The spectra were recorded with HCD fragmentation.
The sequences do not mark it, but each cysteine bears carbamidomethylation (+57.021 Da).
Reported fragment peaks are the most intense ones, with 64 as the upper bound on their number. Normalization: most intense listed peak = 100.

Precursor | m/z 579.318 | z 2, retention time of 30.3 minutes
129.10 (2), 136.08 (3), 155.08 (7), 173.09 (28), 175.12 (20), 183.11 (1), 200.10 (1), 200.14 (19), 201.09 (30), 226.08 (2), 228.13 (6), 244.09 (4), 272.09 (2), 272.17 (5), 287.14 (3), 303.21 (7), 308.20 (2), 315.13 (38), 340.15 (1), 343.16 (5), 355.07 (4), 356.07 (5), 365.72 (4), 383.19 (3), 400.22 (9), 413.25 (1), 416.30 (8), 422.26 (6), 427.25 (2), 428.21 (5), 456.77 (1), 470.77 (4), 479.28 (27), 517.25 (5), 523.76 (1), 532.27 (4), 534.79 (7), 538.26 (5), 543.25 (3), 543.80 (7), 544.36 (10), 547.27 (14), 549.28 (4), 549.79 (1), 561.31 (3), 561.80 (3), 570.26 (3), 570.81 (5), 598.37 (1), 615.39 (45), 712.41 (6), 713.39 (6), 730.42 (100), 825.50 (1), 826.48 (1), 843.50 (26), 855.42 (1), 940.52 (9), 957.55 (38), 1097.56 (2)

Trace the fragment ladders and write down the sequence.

Precursor m/z 579.318, charge 2+, neutral mass 1156.621 Da.

Reading the y ions from the C-terminus, with water plus a proton (19.018) as the start:
y1 175.12: +156.10 = R
y2 303.21: +128.09 = K
y3 416.30: +113.09 = L/I
y5 615.39: +199.09 = maybe A + Q; order not shown
y6 730.42: +115.03 = D
y7 843.50: +113.08 = L/I
y8 957.55: +114.05 = N
The whole peptide (MH+) lies 200.08 above the last y ion, matching maybe A + E; order not shown

From the N-terminus, the b series, with one proton (1.007) as its origin:
b2 201.09: +200.08 = maybe A + E; order not shown
b3 315.13: +114.04 = N
b4 428.21: +113.08 = L/I
b5 543.25: +115.04 = D
b 855.42: +312.17 = residues not identified by this step
The last b ion falls 284.20 short of MH+ minus water, which corresponds to maybe K + R; order not shown

What the steps support is [200.08]NLD[199.09]LKR; they leave the rest open. L is written for L/I.

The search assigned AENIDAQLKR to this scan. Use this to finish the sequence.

AE accounts for the 200.08 gap (calc. 200.080).
AQ accounts for the 199.09 gap (calc. 199.096).
The whole peptide comes to 1156.620 Da, against 1156.621 measured.

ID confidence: confident
Peak labels: 173.09 [a2]; 175.12 [y1]; 200.10 [int AQ]; 200.14 [int NI-CO]; 201.09 [b2]; 226.08 [int EN-H2O]; 228.13 [int NI]; 244.09 [int EN]; 287.14 [a3]; 303.21 [y2]; 308.20 [y5 2+]; 315.13 [b3]; 343.16 [int NID]; 365.72 [y6 2+]; 400.22 [a4]; 413.25 [y7-H2O 2+]; 416.30 [y3]; 422.26 [y7 2+]; 428.21 [b4]; 470.77 [y8-NH3 2+]; 479.28 [y8 2+]; 534.79 [y9-H2O 2+]; 543.25 [b5]; 543.80 [y9 2+]; 598.37 [y5-NH3]; 615.39 [y5]; 712.41 [y6-H2O]; 713.39 [y6-NH3]; 730.42 [y6]; 825.50 [y7-H2O]; 826.48 [y7-NH3]; 843.50 [y7]; 855.42 [b8]; 940.52 [y8-NH3]; 957.55 [y8]